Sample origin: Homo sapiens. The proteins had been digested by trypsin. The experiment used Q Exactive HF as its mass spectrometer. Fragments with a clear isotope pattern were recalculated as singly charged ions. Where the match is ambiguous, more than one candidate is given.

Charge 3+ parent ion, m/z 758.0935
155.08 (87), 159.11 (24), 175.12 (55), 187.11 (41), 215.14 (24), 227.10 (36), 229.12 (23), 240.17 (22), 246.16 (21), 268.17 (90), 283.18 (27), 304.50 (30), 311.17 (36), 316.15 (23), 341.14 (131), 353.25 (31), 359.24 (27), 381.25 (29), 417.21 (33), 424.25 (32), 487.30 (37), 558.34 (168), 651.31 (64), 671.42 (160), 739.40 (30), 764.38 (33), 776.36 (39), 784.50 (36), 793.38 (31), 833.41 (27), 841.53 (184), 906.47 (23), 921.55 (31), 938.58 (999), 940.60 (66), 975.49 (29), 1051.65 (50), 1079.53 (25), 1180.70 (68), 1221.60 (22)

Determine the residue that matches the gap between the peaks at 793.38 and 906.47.
The gap is 113.09, which matches leucine or isoleucine (L/I), residue mass 113.08.

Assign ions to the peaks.
- 155.08: int PG
- 159.11: int SV-CO
- 175.12: y1
- 187.11: int SV
- 227.10: int PE
- 229.12: int VE
- 246.16: y2
- 268.17: int LPG
- 311.17: int PGGV
- 316.15: int SVE
- 341.14: int PEN
- 359.24: y3
- 381.25: int LPGL
- 424.25: int PGGVL
- 487.30: y4
- 558.34: y5
- 671.42: y6
- 776.36: b9-NH3
- 784.50: y7
- 793.38: b9
- 841.53: y8
- 906.47: b10
- 921.55: y9-NH3
- 938.58: y9
- 975.49: b11-H2O
- 1051.65: y10
- 1180.70: y11
- 1221.60: b13

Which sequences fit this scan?
1. AAPENPGGVLSVELPGLLAQLAR, 99%

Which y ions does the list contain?
y1, y2, y3, y4, y5, y6, y7, y8, y9, y10 and y11.

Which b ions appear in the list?
b9, b10 and b13.